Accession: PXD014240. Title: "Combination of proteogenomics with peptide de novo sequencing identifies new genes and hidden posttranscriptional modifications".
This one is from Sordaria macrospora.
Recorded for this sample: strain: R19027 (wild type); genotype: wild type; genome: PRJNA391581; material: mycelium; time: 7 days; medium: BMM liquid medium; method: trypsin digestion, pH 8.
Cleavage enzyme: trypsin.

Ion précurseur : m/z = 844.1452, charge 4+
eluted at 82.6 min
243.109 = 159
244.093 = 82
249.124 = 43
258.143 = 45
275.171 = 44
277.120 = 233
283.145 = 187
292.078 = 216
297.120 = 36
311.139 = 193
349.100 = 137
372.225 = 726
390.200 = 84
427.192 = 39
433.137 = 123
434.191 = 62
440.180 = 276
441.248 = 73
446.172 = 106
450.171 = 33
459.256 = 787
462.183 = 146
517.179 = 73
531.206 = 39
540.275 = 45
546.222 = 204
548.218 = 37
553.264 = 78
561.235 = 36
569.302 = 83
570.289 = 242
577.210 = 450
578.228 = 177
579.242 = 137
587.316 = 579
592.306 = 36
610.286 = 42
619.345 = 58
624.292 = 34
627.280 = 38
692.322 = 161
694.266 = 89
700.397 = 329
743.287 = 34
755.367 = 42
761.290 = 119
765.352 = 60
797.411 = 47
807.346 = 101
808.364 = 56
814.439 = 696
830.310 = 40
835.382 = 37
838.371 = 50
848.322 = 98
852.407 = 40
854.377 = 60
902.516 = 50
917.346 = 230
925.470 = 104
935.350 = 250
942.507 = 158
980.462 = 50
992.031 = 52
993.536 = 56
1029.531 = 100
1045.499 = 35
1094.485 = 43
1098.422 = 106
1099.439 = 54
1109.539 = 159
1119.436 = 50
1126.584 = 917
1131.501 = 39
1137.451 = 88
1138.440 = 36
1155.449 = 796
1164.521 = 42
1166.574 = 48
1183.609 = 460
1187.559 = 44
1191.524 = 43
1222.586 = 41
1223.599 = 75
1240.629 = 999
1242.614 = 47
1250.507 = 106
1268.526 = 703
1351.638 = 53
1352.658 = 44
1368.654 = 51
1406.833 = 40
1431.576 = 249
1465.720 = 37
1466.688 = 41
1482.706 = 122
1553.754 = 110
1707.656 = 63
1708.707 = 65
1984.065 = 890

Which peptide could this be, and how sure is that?
MC(cam)GIDPSSSYGIYFEIANQGGPSQNIQSPQK, very high, 99%

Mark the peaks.
243.109 internal NQ
249.124 internal FE-CO
258.143 y(2)-NH3
275.171 y(2)
277.120 internal FE
283.145 internal YF-CO
292.078 b(2)
311.139 internal YF
349.100 b(3)
372.225 y(3)
390.200 internal FEI
427.192 internal PSQN
434.191 a(4)
440.180 internal YFE
441.248 y(4)-H2O
446.172 internal C(cam)GID
459.256 y(4)
462.183 b(4)
540.275 internal PSQNI
553.264 internal IYFE
569.302 y(5)-H2O
570.289 y(5)-NH3
577.210 b(5)
579.242 internal PSSSYG
587.316 y(5)
592.306 y(11) 2+
700.397 y(6)
743.287 b(7)-H2O
761.290 b(7)
797.411 y(7)-NH3
814.439 y(7)
830.310 b(8)-H2O
848.322 b(8)
917.346 b(9)-H2O
925.470 y(8)-NH3
935.350 b(9)
942.507 y(8)
1029.531 y(9)
1098.422 b(10)
1126.584 y(10)
1155.449 b(11)
1166.574 y(11)-NH3
1183.609 y(11)
1223.599 y(12)-NH3
1240.629 y(12)
1250.507 b(12)-H2O
1268.526 b(12)
1553.754 y(15)

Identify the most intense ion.
The peak at m/z 1240.629 belongs to y(12), i.e. the last 12 residues (GGPSQNIQSPQK), charge 1+.

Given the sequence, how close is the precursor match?
The theoretical value, m/z 844.1420, yields a relative error of +3.7 ppm.

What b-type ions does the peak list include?
b2, b3, b4, b5, b7, b8, b9, b10, b11 and b12.

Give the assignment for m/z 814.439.
Peak m/z 814.439 -> y(7): the last 7 residues (NIQSPQK), charge 1+.